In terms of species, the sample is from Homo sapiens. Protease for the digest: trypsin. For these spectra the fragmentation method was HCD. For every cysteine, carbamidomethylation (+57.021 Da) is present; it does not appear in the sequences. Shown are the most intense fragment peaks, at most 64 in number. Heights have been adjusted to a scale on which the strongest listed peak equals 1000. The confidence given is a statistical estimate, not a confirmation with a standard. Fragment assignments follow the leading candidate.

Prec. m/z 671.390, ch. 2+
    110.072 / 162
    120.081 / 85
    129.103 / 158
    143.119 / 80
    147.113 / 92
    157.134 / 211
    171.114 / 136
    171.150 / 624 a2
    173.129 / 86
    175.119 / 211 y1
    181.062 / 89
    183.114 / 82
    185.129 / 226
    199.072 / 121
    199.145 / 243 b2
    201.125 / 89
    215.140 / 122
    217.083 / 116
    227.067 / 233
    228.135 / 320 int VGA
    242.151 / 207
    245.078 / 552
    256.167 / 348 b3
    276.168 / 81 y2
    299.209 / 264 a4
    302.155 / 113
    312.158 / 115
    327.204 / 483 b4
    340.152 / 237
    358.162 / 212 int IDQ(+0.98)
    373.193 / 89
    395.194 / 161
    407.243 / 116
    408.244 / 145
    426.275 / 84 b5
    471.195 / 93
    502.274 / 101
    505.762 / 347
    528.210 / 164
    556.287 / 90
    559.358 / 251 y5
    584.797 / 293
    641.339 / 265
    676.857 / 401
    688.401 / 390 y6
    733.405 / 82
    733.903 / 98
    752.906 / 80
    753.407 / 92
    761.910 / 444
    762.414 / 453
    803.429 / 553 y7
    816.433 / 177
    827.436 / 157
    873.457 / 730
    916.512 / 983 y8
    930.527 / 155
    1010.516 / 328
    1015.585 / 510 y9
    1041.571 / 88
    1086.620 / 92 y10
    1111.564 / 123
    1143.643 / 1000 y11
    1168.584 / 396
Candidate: VVGAVIDQ(+0.98)GLITR
Conf.: 90%
Mods: deamidation on Q8
Elemental formula: C59H104N16O19
Monoisotopic mass: 1340.7664 Da
Share of listed intensity explained: 43%
Bond coverage: 9 of 12
Protein match: Uncharacterized protein C11orf98 (C11orf98, E9PRG8)
Residues: 36-48